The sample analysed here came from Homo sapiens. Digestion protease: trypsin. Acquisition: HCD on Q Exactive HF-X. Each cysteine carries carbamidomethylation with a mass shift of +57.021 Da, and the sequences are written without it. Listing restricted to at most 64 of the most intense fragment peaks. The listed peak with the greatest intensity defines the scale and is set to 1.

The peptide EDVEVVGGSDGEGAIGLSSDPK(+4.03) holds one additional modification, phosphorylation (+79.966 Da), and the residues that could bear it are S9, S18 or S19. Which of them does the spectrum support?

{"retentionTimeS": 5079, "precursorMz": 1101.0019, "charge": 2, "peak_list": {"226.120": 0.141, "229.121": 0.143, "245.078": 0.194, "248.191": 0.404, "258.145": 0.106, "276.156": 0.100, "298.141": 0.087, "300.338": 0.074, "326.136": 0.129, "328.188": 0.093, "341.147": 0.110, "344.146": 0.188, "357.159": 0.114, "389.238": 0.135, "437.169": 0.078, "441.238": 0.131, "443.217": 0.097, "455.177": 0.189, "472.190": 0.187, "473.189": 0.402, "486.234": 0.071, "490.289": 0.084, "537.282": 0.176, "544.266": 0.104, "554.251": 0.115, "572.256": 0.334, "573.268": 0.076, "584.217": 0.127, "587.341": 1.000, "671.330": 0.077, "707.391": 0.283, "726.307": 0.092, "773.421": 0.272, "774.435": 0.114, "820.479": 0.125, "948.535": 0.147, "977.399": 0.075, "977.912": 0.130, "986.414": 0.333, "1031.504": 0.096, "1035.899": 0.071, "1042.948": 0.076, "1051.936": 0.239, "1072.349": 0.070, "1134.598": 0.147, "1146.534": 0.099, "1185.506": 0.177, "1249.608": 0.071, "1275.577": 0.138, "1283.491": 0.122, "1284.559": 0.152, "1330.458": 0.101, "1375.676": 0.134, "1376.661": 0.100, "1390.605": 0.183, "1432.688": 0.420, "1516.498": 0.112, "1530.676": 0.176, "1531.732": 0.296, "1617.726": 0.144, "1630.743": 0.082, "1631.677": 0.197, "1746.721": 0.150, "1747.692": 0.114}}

The site of modification is S9; the peptide is EDVEVVGGS(+79.97)DGEGAIGLSSDPK(+4.03). The modification must be on S9, not on S18, to fit y(5) at 537.282, y(7) at 707.391 and y(12) at 1134.598. y(5) at 537.282, y(7) at 707.391 and y(12) at 1134.598 can be matched with the modification on S9, but not with it on S19.

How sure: 90%
Marked peaks: 1432.688 (y(16)-H3PO4); 248.191 (y(2)); 473.189 (b(4)); 572.256 (b(5)); 707.391 (y(7)); 245.078 (b(2)); 455.177 (b(4)-H2O); 344.146 (b(3)); 537.282 (y(5)); 1530.676 (y(16)); 1134.598 (y(12)); 948.535 (y(10)); 1375.676 (y(15)-H3PO4); 326.136 (b(3)-H2O); 820.479 (y(8)); 554.251 (b(5)-H2O); 258.145 (int(GLS)); 544.266 (a(5)); 443.217 (int(DVEV)); 328.188 (int(VEV)); 671.330 (b(6)); 1249.608 (y(13))